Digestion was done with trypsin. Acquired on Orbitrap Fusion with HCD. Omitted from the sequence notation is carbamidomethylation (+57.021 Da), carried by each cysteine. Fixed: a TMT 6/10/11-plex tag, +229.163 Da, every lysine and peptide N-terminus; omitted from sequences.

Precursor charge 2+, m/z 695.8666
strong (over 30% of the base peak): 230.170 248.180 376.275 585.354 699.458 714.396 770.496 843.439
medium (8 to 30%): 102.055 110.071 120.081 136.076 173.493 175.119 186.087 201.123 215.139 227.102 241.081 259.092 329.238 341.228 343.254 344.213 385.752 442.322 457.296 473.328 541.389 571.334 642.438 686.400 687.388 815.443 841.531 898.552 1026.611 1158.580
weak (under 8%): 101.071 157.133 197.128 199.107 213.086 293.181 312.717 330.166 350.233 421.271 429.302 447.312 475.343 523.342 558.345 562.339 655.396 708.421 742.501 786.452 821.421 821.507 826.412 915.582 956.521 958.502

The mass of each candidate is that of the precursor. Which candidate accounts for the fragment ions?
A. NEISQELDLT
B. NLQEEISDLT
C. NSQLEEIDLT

Choice B, NLQEEISDLT.

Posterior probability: 0.99
Ion assignments:
344.213 b1
457.296 b2
585.354 b3
714.396 b4
843.439 b5
956.521 b6
1158.580 b8
102.055 y1-18
215.139 y2-18
330.166 y3-18
826.412 b5-17
429.302 a2
686.400 a4
815.443 a5
101.071 Imm-Q
230.170 cleaved tag